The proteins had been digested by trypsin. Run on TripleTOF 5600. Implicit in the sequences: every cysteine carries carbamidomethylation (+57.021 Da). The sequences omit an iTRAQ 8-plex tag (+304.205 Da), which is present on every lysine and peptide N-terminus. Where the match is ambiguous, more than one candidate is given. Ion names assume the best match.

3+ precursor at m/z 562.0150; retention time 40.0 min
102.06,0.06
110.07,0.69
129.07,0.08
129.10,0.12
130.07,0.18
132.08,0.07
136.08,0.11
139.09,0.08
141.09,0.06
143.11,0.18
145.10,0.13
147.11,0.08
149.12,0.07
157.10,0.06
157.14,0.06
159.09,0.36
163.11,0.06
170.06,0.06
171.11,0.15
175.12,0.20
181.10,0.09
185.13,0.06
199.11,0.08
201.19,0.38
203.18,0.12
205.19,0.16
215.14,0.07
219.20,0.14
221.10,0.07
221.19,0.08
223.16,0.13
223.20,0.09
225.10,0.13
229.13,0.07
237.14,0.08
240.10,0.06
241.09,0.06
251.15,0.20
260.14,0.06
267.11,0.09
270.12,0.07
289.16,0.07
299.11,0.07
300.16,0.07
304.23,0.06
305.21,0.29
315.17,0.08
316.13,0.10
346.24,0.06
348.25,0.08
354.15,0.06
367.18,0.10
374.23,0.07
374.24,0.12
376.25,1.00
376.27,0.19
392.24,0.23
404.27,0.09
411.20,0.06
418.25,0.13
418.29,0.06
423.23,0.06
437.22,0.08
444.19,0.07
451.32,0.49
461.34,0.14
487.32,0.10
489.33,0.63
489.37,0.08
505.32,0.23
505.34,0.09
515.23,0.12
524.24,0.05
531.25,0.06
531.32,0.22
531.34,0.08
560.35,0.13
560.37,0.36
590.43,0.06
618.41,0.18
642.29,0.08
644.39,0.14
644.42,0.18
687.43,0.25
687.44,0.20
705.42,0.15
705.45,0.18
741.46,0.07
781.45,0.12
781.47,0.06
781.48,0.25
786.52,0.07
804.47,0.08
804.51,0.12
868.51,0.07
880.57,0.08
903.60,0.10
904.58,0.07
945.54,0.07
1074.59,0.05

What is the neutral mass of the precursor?
Neutral mass: 1683.023 Da; formula: (m/z − 1.00728) × 3.

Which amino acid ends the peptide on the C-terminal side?
Residue: arginine (R).

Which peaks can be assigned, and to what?
175.12: y(1)+ +R, 418.25: y(4)+ +TAA, 531.32: y(5)+ +I, 644.42: y(6)+ +L, 781.47: y(7)+ +H, 392.24: b(1)+ +S, 505.32: b(2)+ +L, 618.41: b(3)+ +I, 705.45: b(4)+ +S, 804.51: b(5)+ +V, 229.13: y(2)-NH3+, 300.16: y(3)-NH3+, 487.32: b(2)-H2O+, 687.43: b(4)-H2O+, 786.52: b(5)-H2O+, 590.43: a(3)+, 423.23: int SVVH, 110.07: imm. H, 305.21: intact tag

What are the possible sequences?
SLISVVHLITAAR, high, 99%

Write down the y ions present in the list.
y1, y4, y5, y6 and y7.

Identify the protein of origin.
CDP-diacylglycerol--inositol 3-phosphatidyltransferase (CDIPT, A0ABI7ZMY1), residues 228 to 240.